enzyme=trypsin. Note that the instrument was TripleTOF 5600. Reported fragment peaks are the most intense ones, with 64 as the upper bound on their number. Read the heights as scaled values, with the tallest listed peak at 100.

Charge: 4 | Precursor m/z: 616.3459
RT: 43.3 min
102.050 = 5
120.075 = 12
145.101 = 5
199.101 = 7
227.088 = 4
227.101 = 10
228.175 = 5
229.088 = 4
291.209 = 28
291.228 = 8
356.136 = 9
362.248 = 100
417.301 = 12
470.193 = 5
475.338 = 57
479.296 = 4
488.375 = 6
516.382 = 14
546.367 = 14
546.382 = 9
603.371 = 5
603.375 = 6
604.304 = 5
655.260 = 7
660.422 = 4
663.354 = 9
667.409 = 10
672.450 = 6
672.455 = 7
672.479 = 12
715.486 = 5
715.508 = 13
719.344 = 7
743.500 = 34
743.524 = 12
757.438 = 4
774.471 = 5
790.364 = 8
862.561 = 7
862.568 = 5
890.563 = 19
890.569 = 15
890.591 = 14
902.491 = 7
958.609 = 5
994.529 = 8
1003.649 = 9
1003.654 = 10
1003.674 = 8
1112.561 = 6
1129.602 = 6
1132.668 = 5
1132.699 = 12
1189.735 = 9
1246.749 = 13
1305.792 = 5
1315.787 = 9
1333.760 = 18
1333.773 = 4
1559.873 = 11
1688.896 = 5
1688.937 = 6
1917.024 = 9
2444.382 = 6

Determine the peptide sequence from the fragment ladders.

Precursor m/z 616.3459, charge 4+, neutral mass 2461.354 Da.

The y ladder begins at 19.018 (water plus a proton) and is read from the C-terminus:
y1 291.209: +272.191 = K(+144.10)
y2 362.248: +71.039 = A
y3 475.338: +113.090 = L/I
y4 546.367: +71.029 = A
y5 660.422: +114.055 = N
y6 774.471: +114.049 = N
y(n) 1129.602: +355.131 = a gap, left open
Delta (MH+ - last y): 1332.76 = a gap, left open

In the b series, reading runs from the N-terminus and begins at a proton (1.007):
b1 417.301: +416.294 = K(+144.10) with the terminal +144.10
b2 516.382: +99.081 = V
b4 672.455: +156.073 = possibly G + V (order not shown)
b5 743.500: +71.045 = A
b6 890.569: +147.069 = F
b7 1003.654: +113.085 = L/I
b8 1132.699: +129.045 = E
b9 1189.735: +57.036 = G
b10 1246.749: +57.014 = G
b11 1333.773: +87.024 = S
b13 1559.873: +226.100 = possibly E + P (order not shown)
b14 1688.896: +129.023 = E

Putting the steps together: [+144.1021]-K[+144.1021]V<156.073>AFLEGGS<226.100>ENNALAK[+144.1021]. This is not a full sequence. I and L are not distinguished.

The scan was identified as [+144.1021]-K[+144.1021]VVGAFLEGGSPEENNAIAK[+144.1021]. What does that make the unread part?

- VG: calculated 156.090, observed 156.073
- PE: calculated 226.095, observed 226.100
Peptide mass: 2461.354 Da (calculated).

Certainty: high, 99%
Marked peaks:
362.248  y2
475.338  y3
743.500  b5
291.209  y1
890.569  b6
546.367  y4
516.382  b2
1246.749  b10
715.508  a5
1132.699  b8
417.301  b1
1559.873  b13
227.101  int(PE)
1003.654  b7
1315.787  b11-H2O
1917.024  b16
1189.735  b9
994.529  b17++
672.455  b4
1129.602  y9
488.375  a2
1112.561  y9-NH3
470.193  int(PEEN)
1688.896  b14
774.471  y6
1333.773  b11
660.422  y5
757.438  y6-NH3